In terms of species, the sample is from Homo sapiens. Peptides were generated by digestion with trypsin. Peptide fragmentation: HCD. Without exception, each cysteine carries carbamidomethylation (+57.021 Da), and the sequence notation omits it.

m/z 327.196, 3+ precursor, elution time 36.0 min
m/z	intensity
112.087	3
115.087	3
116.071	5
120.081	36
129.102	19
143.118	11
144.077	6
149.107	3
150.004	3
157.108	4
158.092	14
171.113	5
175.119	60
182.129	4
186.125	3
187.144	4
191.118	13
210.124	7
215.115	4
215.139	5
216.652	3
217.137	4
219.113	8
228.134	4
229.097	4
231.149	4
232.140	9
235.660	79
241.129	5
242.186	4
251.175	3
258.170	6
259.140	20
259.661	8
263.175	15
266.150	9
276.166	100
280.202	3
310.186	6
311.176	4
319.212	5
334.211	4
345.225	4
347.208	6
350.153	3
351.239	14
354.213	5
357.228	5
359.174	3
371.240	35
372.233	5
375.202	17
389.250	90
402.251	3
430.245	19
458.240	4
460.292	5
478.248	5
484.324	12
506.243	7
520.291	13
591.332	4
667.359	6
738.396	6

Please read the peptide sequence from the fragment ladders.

The 3+ precursor at m/z 327.196 corresponds to a neutral mass of 978.566 Da.

y ions: C-terminus first, starting mass water plus a proton (19.018):
y1 175.119: +156.101 = R
y2 276.166: +101.047 = T
y3 389.250: +113.084 = L/I
y4 520.291: +131.041 = M
y5 667.359: +147.068 = F
y6 738.396: +71.037 = A
Taking the last y ion from MH+ leaves 241.18 = a gap, perhaps K + L/I

The b series goes from the N-terminus, and its starting value is a proton (1.007):
b2 242.186: +241.179 = a gap, perhaps K + L/I
b4 460.292: +218.106 = a gap, perhaps A + F
b5 591.332: +131.040 = M
The last b ion falls 370.23 short of MH+ minus water, which corresponds to unidentified residues

Putting the steps together: [241.179 Da]AFMLTR. This is not a full sequence. Leu and Ile weigh the same, so both are written L.

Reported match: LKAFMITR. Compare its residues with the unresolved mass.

LK accounts for the 241.179 gap (calc. 241.179).
The peptide's calculated mass is 978.568 Da.

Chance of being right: 98%
Matched peaks: imm(R-NH3) = 112.09, imm(F) = 120.08, y1-H2O = 157.11, y1-NH3 = 158.09, y1 = 175.12, y3-H2O^2 = 186.13, int(IT-CO) = 187.14, int(AF-CO) = 191.12, int(IT) = 215.14, int(AF) = 219.11, b2 = 242.19, y2-NH3 = 259.14, y2 = 276.17, int(KAF) = 347.21, int(AFM) = 350.15, y3-H2O = 371.24, y3 = 389.25, b4 = 460.29, int(KAFM) = 478.25, y4 = 520.29, b5 = 591.33, y5 = 667.36, y6 = 738.40